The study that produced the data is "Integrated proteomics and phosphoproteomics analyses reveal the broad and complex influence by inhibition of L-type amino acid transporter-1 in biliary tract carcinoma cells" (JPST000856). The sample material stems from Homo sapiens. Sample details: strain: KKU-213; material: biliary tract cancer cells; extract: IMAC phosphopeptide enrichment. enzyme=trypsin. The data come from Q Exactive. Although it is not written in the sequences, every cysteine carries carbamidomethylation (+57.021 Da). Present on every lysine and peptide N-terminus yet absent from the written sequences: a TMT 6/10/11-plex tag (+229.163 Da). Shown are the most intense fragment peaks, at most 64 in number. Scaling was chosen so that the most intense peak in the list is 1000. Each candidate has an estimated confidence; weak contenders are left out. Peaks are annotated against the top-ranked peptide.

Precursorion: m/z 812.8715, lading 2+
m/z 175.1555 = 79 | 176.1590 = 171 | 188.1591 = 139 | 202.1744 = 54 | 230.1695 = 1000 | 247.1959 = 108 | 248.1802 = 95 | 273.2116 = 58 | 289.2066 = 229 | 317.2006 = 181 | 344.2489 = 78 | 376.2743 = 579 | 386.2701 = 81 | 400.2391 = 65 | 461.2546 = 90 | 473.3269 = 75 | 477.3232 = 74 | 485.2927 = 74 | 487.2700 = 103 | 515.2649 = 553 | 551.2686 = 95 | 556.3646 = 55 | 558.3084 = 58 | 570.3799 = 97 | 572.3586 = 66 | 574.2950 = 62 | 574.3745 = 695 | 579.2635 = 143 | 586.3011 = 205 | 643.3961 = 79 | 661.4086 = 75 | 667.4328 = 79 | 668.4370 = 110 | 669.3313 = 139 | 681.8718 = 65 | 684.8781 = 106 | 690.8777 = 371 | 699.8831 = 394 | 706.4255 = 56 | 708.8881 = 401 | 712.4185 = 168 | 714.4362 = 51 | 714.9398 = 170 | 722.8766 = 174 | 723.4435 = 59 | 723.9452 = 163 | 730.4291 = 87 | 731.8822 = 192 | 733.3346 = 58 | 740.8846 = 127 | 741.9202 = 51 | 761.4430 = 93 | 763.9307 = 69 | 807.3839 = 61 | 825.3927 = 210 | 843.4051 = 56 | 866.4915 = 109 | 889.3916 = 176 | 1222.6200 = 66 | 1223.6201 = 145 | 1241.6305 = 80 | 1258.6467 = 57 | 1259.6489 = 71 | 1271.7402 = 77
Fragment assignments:
cleaved tag: 230.1695
a1: 289.2066
b1: 317.2006
y1: 376.2743
b2-64: 400.2391
y2: 477.3232
b3-64: 515.2649
a3: 551.2686
y3-18: 556.3646
y3: 574.3745
b3: 579.2635
b4-64: 586.3011
y4-18: 643.3961
y4: 661.4086
y5-98: 730.4291
b5-64: 733.3346
Peptide: SM(ox)DAM(ox)S(ph)SPTK (uncertain, 50%); SM(ox)DAM(ox)SS(ph)PTK (uncertain, 45%)
From protein: Microtubule-actin cross-linking factor 1, isoforms 1/2/3/4/5 (MACF1, Q9UPN3); Residues: 4490-4499; Organism: Homo sapiens